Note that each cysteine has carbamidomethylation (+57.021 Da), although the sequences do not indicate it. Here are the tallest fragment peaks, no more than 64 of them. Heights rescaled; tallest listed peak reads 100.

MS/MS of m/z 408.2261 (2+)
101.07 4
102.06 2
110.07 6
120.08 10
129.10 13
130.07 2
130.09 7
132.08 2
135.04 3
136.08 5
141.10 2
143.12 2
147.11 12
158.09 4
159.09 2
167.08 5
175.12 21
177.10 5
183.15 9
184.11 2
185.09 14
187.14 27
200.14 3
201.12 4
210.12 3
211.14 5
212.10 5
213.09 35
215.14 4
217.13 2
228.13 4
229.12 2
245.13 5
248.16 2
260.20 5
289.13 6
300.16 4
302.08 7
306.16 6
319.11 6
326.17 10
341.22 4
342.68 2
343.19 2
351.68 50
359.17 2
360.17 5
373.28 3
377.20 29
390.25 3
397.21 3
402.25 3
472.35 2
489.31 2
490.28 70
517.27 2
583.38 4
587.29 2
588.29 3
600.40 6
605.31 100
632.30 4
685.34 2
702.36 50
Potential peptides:
  LPDIAMR (confidence 99%)
Mods: none
Formula: C35H62N10O10S
Calculated monoisotopic mass: 814.4371 Da
Matched intensity: 69%
Backbone bonds with an ion: 6 of 6
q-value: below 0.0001
Source protein: DNA-directed RNA polymerase subunit omega (rpoZ, A0AAI8QG58)
Protein positions: 52-58
Precursor neutral mass: 814.438 Da
Fragment annotation: 158.09: y1-NH3, 175.12: y1, 183.15: a2, 185.09: PD-CO internal, 201.12: DI-CO internal, 211.14: b2, 213.09: PD internal, 229.12: DI internal, 289.13: y2-NH3, 300.16: DIA internal, 306.16: y2, 326.17: b3, 342.68: y6-H2O²⁺, 351.68: y6²⁺, 360.17: y3-NH3, 377.20: y3, 397.21: PDIA internal, 490.28: y4, 587.29: y5-H2O, 588.29: y5-NH3, 605.31: y5, 685.34: y6-NH3, 702.36: y6

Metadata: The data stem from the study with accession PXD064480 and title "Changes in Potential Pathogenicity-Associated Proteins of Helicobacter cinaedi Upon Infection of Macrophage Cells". Sample source (organism): Helicobacter cinaedi CCUG 18818 = ATCC BAA-847. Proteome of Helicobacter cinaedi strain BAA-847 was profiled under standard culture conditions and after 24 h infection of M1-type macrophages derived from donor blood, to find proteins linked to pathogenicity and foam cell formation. Bacterial cells lysed in SDS/urea, reduced with DTT, alkylated with iodoacetamide, trypsin digested, StageTip desalted; nanoLC on 50 cm C18 column, Q Exactive HF-X DDA top-15 HCD; Mascot and X! Tandem search. Experimental condition: strain: ATCC BAA-847. Peptides were produced with trypsin as the protease.